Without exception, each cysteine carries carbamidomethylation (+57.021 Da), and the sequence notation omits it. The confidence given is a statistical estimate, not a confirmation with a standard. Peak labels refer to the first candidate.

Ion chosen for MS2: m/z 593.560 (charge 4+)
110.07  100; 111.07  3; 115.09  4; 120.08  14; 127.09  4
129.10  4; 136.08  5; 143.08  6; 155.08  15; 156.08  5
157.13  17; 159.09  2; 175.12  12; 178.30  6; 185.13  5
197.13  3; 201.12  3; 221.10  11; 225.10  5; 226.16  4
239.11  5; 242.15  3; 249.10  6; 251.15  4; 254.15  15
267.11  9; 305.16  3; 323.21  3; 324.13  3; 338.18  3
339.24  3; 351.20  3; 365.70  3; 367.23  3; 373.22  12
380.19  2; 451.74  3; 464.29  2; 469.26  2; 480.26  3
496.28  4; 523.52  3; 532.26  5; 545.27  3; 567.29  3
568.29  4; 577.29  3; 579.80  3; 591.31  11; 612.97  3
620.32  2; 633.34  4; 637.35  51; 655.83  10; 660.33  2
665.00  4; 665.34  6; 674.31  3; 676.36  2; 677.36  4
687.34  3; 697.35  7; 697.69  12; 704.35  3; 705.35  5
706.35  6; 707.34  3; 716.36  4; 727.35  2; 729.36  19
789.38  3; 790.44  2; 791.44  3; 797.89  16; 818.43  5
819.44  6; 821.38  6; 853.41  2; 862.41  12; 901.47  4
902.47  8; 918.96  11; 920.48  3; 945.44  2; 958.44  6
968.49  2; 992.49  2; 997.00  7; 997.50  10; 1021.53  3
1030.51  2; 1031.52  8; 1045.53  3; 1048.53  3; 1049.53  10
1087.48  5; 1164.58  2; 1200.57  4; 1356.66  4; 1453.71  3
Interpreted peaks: y1 (175.12), y3 (469.26), y5 (637.35), y10²⁺ (591.31), y11²⁺ (655.83), y12²⁺ (729.36), y13²⁺ (797.89), y13³⁺ (532.26), y14²⁺ (862.41), y15²⁺ (918.96), y15³⁺ (612.97), y16²⁺ (968.49), y17²⁺ (997.00), y17³⁺ (665.00), y18²⁺ (1045.53), y18³⁺ (697.35), b2 (185.13), y2-NH3 (305.16), y5-NH3 (620.32), y8-NH3 (992.49), y10-NH3 (1164.58), y13-NH3²⁺ (789.38), y14-H2O²⁺ (853.41), a2 (157.13), internal PG-CO (127.09), internal PG (155.08), internal EH-CO (239.11), internal EH-H2O (249.10), internal PGV (254.15), internal EH (267.11), internal PPGV (351.20), internal PGVL (367.23), internal LEH (380.19), internal PPGVL (464.29), internal PGVLE (496.28), internal PGVLEH (633.34), imm H (110.07), imm F (120.08), y17³⁺ iso1 (665.34), y18³⁺ iso1 (697.69), y17²⁺ iso1 (997.50)
Call: ALPPGVLEHFETATRDPAFFR
Certainty: 0.99
Molecular formula: C110H163N29O30
Calculated mass: 2370.2121 Da
Share of listed intensity explained: 64%
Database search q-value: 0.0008
Observed mass: 2370.211 Da
Cleavage: one end was not made by the enzyme

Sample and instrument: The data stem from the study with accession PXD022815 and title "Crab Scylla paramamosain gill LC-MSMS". The sample under study is from Scylla paramamosain. Label-free proteomics of mud crab gills to study responses to low (5 ppt) and high (33 ppt) salinity compared with 25 ppt control, after 6 hours and 10 days of exposure. Three individuals per group were sampled. The peptides come from proteins digested with trypsin. Setup: Orbitrap Fusion Lumos, HCD.